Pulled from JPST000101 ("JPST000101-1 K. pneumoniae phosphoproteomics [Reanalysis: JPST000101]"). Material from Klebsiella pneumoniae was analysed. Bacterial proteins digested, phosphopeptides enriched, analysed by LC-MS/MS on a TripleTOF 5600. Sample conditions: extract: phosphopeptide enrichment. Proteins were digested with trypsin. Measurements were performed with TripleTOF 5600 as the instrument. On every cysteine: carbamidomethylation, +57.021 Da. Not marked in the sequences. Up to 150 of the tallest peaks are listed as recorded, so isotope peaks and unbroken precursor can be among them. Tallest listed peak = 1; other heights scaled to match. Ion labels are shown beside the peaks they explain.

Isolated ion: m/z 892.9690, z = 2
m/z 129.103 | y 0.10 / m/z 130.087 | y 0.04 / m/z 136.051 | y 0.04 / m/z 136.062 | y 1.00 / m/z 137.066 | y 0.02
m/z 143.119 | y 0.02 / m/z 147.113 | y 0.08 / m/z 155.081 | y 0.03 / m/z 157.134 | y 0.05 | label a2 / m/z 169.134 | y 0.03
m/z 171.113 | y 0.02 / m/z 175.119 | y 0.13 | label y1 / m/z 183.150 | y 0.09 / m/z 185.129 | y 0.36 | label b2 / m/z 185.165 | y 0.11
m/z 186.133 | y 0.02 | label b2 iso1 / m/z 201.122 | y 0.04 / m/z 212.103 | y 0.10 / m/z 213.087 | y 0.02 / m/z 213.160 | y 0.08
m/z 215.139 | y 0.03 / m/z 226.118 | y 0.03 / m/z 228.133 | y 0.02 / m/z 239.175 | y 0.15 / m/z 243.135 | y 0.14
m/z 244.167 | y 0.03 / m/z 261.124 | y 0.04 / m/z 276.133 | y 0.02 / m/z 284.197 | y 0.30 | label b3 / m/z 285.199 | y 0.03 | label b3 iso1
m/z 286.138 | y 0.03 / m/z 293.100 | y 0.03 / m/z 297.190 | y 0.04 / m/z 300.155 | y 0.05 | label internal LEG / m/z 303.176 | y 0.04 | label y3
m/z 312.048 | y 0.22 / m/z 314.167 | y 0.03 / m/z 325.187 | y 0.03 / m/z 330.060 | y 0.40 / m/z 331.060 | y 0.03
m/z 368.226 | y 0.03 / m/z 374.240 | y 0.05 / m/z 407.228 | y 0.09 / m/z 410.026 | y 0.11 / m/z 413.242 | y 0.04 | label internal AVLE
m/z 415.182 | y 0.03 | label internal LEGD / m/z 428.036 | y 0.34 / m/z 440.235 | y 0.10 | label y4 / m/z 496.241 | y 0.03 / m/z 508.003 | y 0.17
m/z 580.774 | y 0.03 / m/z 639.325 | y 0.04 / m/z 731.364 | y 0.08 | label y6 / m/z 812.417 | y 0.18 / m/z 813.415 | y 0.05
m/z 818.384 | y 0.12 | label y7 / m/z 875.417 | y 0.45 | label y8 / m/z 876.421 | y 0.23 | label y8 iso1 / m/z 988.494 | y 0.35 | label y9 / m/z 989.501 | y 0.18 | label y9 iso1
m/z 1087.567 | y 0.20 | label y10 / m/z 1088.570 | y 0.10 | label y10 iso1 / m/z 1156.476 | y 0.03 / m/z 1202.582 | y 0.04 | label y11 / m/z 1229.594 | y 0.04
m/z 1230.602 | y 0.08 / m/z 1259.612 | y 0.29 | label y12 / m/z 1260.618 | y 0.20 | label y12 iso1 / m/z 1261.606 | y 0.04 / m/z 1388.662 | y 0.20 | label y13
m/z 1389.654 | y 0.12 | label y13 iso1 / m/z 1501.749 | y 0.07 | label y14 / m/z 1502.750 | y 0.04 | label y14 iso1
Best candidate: IAVLEGDVLGSYQHGAR
Est. probability: 99%
Modifications: none; Monoisotopic mass: 1783.9217 Da; Error: +1.0 ppm; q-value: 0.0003; Organism: Klebsiella pneumoniae; Measured neutral mass: 1783.923 Da